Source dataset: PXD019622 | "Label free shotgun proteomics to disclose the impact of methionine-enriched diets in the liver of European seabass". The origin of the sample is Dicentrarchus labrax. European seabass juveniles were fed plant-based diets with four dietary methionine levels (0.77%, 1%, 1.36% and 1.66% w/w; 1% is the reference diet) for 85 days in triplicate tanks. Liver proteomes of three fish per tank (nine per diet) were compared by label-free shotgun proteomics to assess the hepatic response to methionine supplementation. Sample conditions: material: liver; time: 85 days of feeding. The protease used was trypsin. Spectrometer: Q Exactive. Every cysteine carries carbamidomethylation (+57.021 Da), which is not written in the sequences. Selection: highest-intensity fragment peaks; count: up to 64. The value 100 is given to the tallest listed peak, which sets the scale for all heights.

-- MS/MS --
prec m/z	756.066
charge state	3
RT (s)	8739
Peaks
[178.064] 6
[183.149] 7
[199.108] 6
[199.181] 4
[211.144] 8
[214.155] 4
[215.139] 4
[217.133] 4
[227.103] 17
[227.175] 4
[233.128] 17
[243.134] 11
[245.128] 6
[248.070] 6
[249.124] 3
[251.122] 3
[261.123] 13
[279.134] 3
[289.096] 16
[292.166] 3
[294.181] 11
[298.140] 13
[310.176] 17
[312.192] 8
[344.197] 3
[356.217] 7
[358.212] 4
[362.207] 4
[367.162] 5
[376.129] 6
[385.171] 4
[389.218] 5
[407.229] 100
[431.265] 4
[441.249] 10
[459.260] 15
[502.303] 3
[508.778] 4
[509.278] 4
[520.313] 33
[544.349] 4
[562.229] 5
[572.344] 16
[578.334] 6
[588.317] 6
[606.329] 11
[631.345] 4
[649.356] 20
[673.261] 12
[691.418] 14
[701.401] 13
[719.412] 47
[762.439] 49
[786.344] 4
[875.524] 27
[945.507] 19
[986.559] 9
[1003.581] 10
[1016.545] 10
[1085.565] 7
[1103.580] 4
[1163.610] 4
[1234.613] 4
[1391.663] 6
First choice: FPLTFIPEASCQILELPYK (confidence 98%)
Matched intensity: 93%; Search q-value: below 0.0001; Residues the ladder does not order: F1-P2, P7-E8, Y18-K19
Labelled peaks: 407.229 = y3 | 762.439 = y6 | 719.412 = b6 | 520.313 = y4 | 875.524 = y7 | 649.356 = y5 | 945.507 = b8 | 227.103 = internal PE | 233.128 = internal PY-CO | 310.176 = y2 | 572.344 = internal PLTFI | 289.096 = internal CQ | 459.260 = b4 | 691.418 = a6 | 298.140 = internal PEA | 261.123 = internal PY | 701.401 = b6-H2O | 673.261 = internal PEASCQ | 606.329 = b5 | 243.134 = internal LE | 294.181 = internal PLT-H2O | 1003.581 = y8 | 1016.545 = b9 | 441.249 = b4-H2O | 986.559 = y8-NH3 | 211.144 = internal PL | 312.192 = internal PLT | 183.149 = internal PL-CO | 1085.565 = b10-H2O | 356.217 = internal ILE | 578.334 = a5 | 588.317 = b5-H2O | 376.129 = internal SCQ | 248.070 = internal SC | 1391.663 = b12 | 245.128 = b2 | 199.108 = internal PE-CO | 389.218 = y3-H2O | 1163.610 = y9 | 362.207 = internal LTF | 385.171 = internal PEAS | 227.175 = internal IL | 215.139 = internal LT | 1103.580 = b10 | 631.345 = y5-H2O | 431.265 = a4 | 217.133 = a2 | 199.181 = internal IL-CO | 358.212 = b3 | 344.197 = internal LTF-H2O | 249.124 = internal TF | 292.166 = y2-H2O | 502.303 = y4-H2O